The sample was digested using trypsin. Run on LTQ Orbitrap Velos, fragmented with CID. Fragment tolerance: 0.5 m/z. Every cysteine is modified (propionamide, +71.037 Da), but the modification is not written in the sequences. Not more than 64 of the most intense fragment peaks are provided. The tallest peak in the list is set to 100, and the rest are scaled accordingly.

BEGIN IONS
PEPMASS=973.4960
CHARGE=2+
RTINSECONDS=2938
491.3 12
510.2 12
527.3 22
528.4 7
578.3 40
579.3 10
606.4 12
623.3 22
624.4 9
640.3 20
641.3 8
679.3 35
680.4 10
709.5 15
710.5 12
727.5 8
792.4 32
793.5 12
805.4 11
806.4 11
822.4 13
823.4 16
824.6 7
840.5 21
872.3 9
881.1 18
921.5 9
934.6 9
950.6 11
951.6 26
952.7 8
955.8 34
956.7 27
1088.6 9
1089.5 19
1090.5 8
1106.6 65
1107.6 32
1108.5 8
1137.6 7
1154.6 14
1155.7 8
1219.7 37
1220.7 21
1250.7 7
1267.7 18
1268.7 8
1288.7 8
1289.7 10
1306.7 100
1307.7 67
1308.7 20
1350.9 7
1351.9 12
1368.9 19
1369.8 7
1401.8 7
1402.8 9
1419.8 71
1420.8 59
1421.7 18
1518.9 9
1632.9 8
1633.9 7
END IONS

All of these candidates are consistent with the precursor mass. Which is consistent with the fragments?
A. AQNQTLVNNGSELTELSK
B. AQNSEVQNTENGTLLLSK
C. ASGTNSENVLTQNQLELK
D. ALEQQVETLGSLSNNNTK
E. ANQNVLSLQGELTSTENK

Choice E, ANQNVLSLQGELTSTENK.

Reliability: high
Ions assigned:
ion	m/z
y4	491.3
y5 +S	578.3
y6 +T	679.3
y7 +L	792.4
y8 +E	921.5
y10 +QG	1106.6
y11 +L	1219.7
y12 +S	1306.7
y13 +L	1419.8
y14 +V	1518.9
y15 +N	1632.9
y16^2 +Q	881.1
b5	527.3
b6 +L	640.3
b7 +S	727.5
b8 +L	840.5
b11 +QGE	1154.6
b12 +L	1267.7
b13 +T	1368.9
y10-H2O	1088.6
y10-NH3	1089.5
y12-H2O	1288.7
y12-NH3	1289.7
y13-H2O	1401.8
y13-NH3	1402.8
b5-NH3	510.2
b6-NH3	623.3
b7-H2O	709.5
b8-H2O	822.4
b8-NH3	823.4
b9-NH3	951.6
b11-NH3	1137.6
b12-NH3	1250.7
b13-H2O	1350.9
b5 13C	528.4
y5 13C	579.3
b6-NH3 13C	624.4
b6 13C	641.3
y6 13C	680.4
y7 13C	793.5
b8-NH3 13C	824.6
b9-NH3 13C	952.7
y10-NH3 13C	1090.5
y10 13C	1107.6
b11 13C	1155.7
y11 13C	1220.7
b12 13C	1268.7
y12 13C	1307.7
b13 13C	1369.8
y13 13C	1420.8
y15 13C	1633.9